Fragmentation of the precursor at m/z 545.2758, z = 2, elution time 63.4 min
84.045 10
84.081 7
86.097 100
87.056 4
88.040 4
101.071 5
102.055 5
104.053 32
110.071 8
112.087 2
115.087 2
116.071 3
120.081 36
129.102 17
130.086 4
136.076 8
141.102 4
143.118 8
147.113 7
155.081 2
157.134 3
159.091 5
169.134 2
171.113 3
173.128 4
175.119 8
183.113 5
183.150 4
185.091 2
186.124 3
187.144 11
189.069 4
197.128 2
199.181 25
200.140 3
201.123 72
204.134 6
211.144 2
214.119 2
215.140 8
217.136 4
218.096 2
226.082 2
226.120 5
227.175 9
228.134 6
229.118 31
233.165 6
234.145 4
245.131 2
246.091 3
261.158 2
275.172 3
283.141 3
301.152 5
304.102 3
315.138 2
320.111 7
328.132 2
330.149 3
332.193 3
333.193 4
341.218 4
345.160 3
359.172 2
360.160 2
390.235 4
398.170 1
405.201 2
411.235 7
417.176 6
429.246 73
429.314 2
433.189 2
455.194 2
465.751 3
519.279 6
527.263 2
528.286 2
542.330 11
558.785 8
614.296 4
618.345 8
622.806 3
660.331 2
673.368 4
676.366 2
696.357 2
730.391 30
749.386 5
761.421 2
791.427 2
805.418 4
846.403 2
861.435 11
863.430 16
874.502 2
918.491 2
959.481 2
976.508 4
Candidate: DLMGMIPGAGK (0.99)
PTMs: none
Monoisotopic mass: 1088.5358 Da
Mass error: +1.1 ppm
Intensity explained: 57%
Order not shown by the fragments: D1-L2
Explained peaks: 147.11: y1 | 204.13: y2 | 275.17: y3 | 332.19: y4 | 429.25: y5 | 542.33: y6 | 673.37: y7 | 730.39: y8 | 861.44: y9 | 229.12: b2 | 360.16: b3 | 417.18: b4 | 129.10: y1-H2O | 130.09: y1-NH3 | 186.12: y2-H2O | 88.04: a1 | 201.12: a2 | 155.08: int(PG) | 183.15: int(IP-CO) | 189.07: int(MG) | 211.14: int(IP) | 217.14: int(LM-CO) | 226.12: int(PGA) | 245.13: int(LM) | 283.14: int(PGAG) | 320.11: int(MGM) | 84.08: imm(K-NH3) | 86.10: imm(L/I) | 104.05: imm(M)

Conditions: The sample analysed here came from Maribacter sp. MAR_2009_72. The enzyme used for digestion was trypsin. Run on Q Exactive HF, fragmented with HCD.